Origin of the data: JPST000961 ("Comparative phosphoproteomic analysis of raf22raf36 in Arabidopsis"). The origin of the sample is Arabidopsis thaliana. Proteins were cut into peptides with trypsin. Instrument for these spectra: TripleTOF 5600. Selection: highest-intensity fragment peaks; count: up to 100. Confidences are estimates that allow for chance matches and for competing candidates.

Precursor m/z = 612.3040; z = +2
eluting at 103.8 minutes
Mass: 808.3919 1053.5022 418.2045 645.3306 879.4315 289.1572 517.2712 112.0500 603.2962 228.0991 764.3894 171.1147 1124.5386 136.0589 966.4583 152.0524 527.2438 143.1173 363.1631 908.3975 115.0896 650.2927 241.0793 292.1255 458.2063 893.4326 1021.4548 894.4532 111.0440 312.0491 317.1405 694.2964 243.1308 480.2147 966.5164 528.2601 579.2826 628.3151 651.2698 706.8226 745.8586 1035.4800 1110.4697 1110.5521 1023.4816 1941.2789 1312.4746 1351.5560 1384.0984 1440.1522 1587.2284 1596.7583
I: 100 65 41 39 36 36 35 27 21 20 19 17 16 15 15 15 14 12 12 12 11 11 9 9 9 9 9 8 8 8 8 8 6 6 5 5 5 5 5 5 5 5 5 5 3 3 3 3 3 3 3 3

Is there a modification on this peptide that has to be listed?
No, none.

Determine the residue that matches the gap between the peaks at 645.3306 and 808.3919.
The spacing comes out at 163.0613. That corresponds to tyrosine (Y), residue mass 163.0633.

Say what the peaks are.
289.1572 y3 +GGR | 418.2045 y4 +E | 517.2712 y5 +V | 645.3306 y6 +Q | 808.3919 y7 +Y | 879.4315 y8 +A | 966.4583 y9 +S | 1053.5022 y10 +S | 527.2438 y10++ | 1124.5386 y11 +A | 171.1147 b2 +VA | 579.2826 b6 | 628.3151 y6-NH3 | 1035.4800 y10-H2O | 143.1173 a2 | 603.2962 parent-H2O++ | 363.1631 internal AYQ

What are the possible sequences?
- VASSAYQVEGGR (99%)

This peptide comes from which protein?
Myrosinase 1 (TGG1, P37702), residues 51 to 62.

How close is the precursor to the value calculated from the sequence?
Computed m/z 612.3044, giving -0.6 ppm error.

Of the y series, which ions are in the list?
y3, y4, y5, y6, y7, y8, y9, y10 and y11.